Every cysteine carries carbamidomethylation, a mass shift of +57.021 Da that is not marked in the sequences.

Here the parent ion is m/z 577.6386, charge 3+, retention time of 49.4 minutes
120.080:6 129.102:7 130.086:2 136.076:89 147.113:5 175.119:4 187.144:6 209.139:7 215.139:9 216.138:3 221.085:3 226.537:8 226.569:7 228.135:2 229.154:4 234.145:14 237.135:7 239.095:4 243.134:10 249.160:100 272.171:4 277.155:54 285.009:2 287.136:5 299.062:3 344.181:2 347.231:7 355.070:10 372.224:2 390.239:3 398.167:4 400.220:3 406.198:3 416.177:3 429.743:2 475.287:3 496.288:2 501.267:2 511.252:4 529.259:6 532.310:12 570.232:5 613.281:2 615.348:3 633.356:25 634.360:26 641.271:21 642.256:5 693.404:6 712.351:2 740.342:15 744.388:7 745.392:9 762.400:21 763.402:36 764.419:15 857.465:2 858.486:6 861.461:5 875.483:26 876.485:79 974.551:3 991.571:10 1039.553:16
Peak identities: 129.10 y1-H2O, 130.09 y1-NH3, 136.08 Y immonium, 147.11 y1, 209.14 a2, 237.14 b2, 496.29 y8^2+, 570.23 b5, 613.28 a6, 641.27 b6, 693.40 y5, 740.34 b7, 861.46 y7-NH3, 991.57 y8
Plausible peptides: {"HVSDMAVLNANYLRK": "strong"}
Modified residues: none
Chemical formula: C75H123N23O22S
Backbone bonds with an ion: 6 of 14
Taxon: Fervidobacterium changbaicum
Measured neutral mass: 1729.894 Da
Order not fixed by the main ion series: H1-V2, S3-M5, L8-A10, N11-R14
Likely interfering peptide: LYLETGGAISK (2+), giving 234.15 y2, 277.16 b2, 347.23 y3, 390.24 b3, 475.29 y5, 532.31 y6, 633.36 y7, 762.40 y8, 875.48 y9

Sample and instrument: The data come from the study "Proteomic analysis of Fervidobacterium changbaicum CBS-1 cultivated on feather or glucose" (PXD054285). Sample: Fervidobacterium changbaicum. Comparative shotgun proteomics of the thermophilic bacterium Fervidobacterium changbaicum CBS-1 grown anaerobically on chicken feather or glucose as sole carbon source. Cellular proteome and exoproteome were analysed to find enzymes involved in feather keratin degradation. Sample details: strain: CBS-1; genome: CP026721. Digestion protease: trypsin. MS used: Orbitrap Exploris 480.